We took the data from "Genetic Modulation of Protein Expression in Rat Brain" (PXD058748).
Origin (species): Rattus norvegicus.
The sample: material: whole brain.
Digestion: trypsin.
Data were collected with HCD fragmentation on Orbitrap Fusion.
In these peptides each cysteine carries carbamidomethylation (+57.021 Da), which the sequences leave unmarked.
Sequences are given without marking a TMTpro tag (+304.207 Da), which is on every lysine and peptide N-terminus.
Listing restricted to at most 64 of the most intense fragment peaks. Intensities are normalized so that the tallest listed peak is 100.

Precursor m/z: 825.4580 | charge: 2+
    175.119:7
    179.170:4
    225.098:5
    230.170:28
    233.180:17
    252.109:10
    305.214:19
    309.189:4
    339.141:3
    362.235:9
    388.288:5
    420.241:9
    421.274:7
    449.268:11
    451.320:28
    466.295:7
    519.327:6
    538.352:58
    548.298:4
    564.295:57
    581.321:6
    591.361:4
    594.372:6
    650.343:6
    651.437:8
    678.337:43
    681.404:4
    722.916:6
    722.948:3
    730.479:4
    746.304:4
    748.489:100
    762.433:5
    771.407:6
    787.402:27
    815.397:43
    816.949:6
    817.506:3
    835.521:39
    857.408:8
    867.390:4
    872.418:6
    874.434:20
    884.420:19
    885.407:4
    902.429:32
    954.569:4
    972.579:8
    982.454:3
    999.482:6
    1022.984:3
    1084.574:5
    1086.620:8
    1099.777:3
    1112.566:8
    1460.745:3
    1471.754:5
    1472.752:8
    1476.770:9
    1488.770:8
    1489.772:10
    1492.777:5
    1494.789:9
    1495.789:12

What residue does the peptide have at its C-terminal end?
K = lysine.

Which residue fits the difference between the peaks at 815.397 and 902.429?
gap=87.032; residue=serine (S); residue mass=87.032

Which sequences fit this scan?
{"GSDNHSPISK": "99%"}

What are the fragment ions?
748.489 (y4); 538.352 (y2); 564.295 (b3); 678.337 (b4); 815.397 (b5); 835.521 (y5); 902.429 (b6); 451.320 (y1); 787.402 (a5); 874.434 (a6); 305.214 (intact tag); 884.420 (b6-H2O); 449.268 (b2); 252.109 (int NH); 362.235 (b1); 651.437 (y3); 1086.620 (y7); 1112.566 (b8); 972.579 (y6); 421.274 (a2); 999.482 (b7); 650.343 (a4); 816.949 (prec-NH3++); 1084.574 (a8); 225.098 (int HS); 954.569 (y6-H2O); 885.407 (b6-NH3); 730.479 (y4-H2O); 817.506 (y5-H2O); 982.454 (b7-NH3); 339.141 (int NHS)

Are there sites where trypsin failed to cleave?
None present.

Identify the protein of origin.
Contactin-1 (Cntn1, Q63198), residues 629 to 638.

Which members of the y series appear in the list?
y1, y2, y3, y4, y5, y6 and y7.